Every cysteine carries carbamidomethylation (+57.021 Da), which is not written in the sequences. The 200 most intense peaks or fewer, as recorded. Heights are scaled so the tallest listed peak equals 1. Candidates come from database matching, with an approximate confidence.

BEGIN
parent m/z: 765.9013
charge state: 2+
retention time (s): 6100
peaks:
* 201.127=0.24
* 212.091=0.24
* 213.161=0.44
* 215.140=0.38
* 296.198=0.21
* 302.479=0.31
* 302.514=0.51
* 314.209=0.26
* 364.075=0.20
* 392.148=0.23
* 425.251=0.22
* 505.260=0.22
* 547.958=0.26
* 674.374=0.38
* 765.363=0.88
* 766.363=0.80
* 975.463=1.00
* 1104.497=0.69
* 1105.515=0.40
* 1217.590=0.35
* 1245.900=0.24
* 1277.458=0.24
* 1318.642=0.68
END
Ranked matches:
* VLTLEGEDLGELDK (90%)
PTMs: none | Elemental formula: C66H111N15O26 | Calculated monoisotopic mass: 1529.7825 Da | Mass error: +3.6 ppm | Matched intensity: 47% | Bond coverage: 5 of 13 | Source protein: Calsyntenin-1 (CLSTN1, O94985) | Position in protein: 587-600 | Precursor neutral mass: 1529.788 Da | Specificity: one end was not made by the enzyme | Order taken from the database: V1-L2, G6-D8, L9-K14
Fragment assignments: 213.16 b_2, 215.14 LT internal, 296.20 b_3-H2O, 314.21 b_3, 674.37 y_6, 975.46 y_9, 1104.50 y_10, 1217.59 y_11, 1318.64 y_12

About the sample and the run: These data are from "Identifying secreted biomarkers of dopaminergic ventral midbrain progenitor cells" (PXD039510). The sample originates from Homo sapiens. Conditions of this sample: method: label-free LC-MS/MS, Q Exactive HF-X. Digest: trypsin. Method used for fragmentation: HCD.